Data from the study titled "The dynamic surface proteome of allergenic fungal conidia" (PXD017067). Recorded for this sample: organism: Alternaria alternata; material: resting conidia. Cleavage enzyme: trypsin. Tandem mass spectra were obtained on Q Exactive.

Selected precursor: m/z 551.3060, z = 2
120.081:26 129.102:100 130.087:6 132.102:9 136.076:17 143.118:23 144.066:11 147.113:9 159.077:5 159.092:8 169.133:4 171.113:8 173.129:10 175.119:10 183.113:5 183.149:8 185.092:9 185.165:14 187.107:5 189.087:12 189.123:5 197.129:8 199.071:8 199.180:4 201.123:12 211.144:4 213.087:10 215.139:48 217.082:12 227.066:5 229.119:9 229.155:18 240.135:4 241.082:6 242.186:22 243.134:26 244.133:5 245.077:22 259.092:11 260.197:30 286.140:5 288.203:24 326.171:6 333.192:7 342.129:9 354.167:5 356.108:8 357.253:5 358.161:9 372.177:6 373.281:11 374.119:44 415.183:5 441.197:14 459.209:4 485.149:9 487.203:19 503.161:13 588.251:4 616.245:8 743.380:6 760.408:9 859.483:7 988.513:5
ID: IEDEEILKI 75%; or another sequence or form 25%
Precursor neutral mass: 1100.597 Da
Annotated peaks: 132.102 -> y1, 215.139 -> a2, 242.186 -> y2-H2O, 243.134 -> b2, 260.197 -> y2, 354.167 -> internal EEI-H2O, 356.108 -> internal EDE-H2O, 358.161 -> b3, 372.177 -> internal EEI, 373.281 -> y3, 374.119 -> internal EDE, 459.209 -> a4, 487.203 -> b4, 503.161 -> internal EDEE, 588.251 -> a5, 616.245 -> b5, 859.483 -> y7, 988.513 -> y8